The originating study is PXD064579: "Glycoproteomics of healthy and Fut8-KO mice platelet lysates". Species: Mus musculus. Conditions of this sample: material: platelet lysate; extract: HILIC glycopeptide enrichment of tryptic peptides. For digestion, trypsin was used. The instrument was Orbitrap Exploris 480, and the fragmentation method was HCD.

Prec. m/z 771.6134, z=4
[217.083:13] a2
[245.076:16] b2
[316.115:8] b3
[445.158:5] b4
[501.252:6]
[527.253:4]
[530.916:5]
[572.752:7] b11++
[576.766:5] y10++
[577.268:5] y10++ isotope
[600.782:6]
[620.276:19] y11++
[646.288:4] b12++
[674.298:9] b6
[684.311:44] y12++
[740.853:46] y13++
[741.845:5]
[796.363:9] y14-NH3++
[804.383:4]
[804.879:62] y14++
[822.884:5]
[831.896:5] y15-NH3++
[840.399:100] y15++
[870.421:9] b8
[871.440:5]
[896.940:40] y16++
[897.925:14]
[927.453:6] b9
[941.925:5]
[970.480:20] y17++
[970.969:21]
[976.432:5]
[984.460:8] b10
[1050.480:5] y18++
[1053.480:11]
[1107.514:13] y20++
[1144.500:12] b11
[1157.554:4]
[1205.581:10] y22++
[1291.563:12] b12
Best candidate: DEAEKTPVGGC[Carbamidomethyl]FLAQLQSGGRAEYSPC[Carbamidomethyl]R [99%]
Modified residues: carbamidomethylation on C11 and carbamidomethylation on C27
Elemental formula: C129H203N39O45S2
Precursor mass error: +0.3 ppm
Explained intensity: 83%
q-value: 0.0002
Source protein: Integrin alpha-IIb (Itga2b, Q9QUM0)
Position in protein: 151-178
Species: Mus musculus
Residues whose order the peaks leave open: D1-E2, K5-T6, P7-V8, G19-R28